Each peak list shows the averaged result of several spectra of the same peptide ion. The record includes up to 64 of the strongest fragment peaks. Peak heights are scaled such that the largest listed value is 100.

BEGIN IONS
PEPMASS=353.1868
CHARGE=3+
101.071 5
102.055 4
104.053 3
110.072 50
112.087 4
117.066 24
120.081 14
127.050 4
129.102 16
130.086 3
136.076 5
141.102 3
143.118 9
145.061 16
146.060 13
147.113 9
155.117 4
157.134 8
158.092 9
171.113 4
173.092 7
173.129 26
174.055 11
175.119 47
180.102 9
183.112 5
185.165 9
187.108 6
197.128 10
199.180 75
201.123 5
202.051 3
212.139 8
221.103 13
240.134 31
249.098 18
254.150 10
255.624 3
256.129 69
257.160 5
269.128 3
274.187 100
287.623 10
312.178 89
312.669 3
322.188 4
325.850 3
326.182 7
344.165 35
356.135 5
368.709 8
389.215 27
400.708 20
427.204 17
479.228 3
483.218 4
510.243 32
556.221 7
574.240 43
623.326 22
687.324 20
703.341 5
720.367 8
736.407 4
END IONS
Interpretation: GSLLIM[Oxidation]DHR (confidence 99%)
Modified residues: oxidation on M6
Formula: C44H76N14O14S
Explained intensity: 51%
Backbone bonds with an ion: 7 of 8
Organism: Escherichia coli
Residues the ladder does not order: G1-S2
Fragment matches: 175.119 y(1), 312.178 y(2), 427.204 y(3), 574.240 y(4), 287.623 y(4)++, 687.324 y(5), 344.165 y(5)++, 400.708 y(6)++, 145.061 b(2), 158.092 y(1)-NH3, 510.243 y(4)-CH4SO, 556.221 y(4)-H2O, 255.624 y(4)-CH4SO++, 623.326 y(5)-CH4SO, 736.407 y(6)-CH4SO, 368.709 y(6)-CH4SO++, 127.050 b(2)-H2O, 240.134 b(3)-H2O, 117.066 a(2), 173.129 SL-CO internal, 183.112 SL-H2O internal, 201.123 SL internal, 104.053 imm M, 110.072 imm H, 112.087 imm R-NH3

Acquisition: Taxonomy: Escherichia coli. Fragmentation | HCD.